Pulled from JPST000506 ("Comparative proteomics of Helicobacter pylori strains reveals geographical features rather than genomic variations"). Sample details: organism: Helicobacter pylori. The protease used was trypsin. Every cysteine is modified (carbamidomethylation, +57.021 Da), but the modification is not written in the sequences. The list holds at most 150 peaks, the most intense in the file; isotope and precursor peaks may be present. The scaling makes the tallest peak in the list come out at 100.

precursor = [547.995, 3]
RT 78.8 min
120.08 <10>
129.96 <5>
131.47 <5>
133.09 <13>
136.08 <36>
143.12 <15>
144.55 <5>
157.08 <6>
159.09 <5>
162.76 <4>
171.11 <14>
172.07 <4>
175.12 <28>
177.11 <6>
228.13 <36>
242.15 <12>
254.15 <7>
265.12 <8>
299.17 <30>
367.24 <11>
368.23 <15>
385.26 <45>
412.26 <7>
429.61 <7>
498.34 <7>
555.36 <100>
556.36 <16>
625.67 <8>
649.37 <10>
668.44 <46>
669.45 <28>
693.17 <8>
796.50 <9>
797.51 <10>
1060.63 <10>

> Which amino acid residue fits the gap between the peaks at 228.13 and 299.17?
The gap amounts to 71.04; the matching residue is alanine (A) at residue mass 71.04.

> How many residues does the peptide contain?
16 residues in total.

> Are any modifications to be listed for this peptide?
No modification to report.

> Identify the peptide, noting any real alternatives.
GGIALGITYQLGLPLR, 99%

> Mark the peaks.
175.12 y1, 385.26 y3, 498.34 y4, 555.36 y5, 668.44 y6, 796.50 y7, 1060.63 y9, 228.13 b3, 299.17 b4, 412.26 b5, 368.23 y3-NH3, 143.12 int. GI-CO, 171.11 int. GI, 242.15 int. QL, 265.12 int. TY, 136.08 imm(Y), 556.36 y5 iso1, 669.45 y6 iso1

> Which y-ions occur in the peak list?
y1, y3, y4, y5, y6, y7 and y9.

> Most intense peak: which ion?
That's y5 at m/z 555.36, in other words the last 5 residues (GLPLR), charge 1+.